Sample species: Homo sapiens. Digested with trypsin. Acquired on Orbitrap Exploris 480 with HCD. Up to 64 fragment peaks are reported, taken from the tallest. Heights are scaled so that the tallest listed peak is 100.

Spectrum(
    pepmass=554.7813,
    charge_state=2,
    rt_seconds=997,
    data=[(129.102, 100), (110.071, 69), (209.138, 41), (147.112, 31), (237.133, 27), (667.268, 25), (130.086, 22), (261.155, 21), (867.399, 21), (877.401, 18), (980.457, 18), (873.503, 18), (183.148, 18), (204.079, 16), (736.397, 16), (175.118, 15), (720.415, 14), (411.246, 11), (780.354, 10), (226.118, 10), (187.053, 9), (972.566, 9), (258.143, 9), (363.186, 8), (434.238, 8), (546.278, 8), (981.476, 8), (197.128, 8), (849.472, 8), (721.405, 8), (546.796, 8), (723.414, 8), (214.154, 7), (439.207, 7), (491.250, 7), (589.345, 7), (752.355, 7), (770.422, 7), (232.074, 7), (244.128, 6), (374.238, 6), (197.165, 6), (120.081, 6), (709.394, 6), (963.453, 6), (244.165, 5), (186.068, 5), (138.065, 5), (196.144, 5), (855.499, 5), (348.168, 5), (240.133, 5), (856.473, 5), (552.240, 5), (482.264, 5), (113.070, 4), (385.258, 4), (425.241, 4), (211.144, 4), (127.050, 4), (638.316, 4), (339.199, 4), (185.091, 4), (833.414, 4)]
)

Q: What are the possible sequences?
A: KLDNFQSEK
Confidence: 0.99
Other candidates: -

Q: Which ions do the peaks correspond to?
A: 129.10 y1-H2O; 147.11 y1; 130.09 y1-NH3; 867.40 y7; 980.46 y8; 258.14 y2-H2O; 363.19 y3; 546.28 p-NH3^2+; 491.25 y4; 752.36 y6; 120.08 imm F; 963.45 y8-NH3; 638.32 y5; 339.20 b3-H2O; 833.41 b7

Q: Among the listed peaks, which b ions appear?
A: b7.

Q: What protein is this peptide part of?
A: Zinc finger protein 770 (ZNF770, Q6IQ21), residues 350 to 358.